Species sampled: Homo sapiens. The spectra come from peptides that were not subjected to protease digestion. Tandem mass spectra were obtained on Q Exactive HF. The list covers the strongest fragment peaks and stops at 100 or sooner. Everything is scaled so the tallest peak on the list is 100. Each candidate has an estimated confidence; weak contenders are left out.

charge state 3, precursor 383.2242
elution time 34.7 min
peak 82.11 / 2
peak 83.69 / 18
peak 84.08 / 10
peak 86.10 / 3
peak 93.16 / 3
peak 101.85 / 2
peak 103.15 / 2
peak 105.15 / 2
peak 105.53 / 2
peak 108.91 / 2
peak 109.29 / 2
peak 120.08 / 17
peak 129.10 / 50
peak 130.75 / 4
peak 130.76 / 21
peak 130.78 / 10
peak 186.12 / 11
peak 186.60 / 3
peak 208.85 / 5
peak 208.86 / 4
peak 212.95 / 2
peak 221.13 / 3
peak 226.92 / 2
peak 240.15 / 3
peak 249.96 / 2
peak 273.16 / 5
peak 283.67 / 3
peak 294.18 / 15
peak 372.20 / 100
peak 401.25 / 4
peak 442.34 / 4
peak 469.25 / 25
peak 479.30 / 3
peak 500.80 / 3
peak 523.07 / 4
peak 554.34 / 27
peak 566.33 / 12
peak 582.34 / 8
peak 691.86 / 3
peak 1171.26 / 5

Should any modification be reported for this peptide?
No modification to report.

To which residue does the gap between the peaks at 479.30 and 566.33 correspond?
Gap: 87.03 | Match: serine (S) | Residue mass: 87.03

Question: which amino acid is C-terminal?
Phenylalanine, F.

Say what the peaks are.
84.08 immonium K-NH3
86.10 immonium L/I
120.08 immonium F
186.12 internal-GK
186.60 b4²⁺
240.15 y4²⁺
273.16 internal-SGK
283.67 y5²⁺
294.18 y2
372.20 b4
401.25 internal-SGKK
469.25 b5
479.30 y4
554.34 a6
566.33 y5
582.34 b6

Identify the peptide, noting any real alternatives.
SRAGPLSGKKF
Probability correct: 0.99
Also possible: none

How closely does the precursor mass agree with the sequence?
The calculated m/z equals 383.2243; accordingly, the error equals -0.1 ppm.

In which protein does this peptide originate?
Probable ATP-dependent RNA helicase DDX5 (DDX5, P17844), residues 24 to 34.

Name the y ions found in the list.
y2, y4 and y5.

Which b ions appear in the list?
b4, b5 and b6.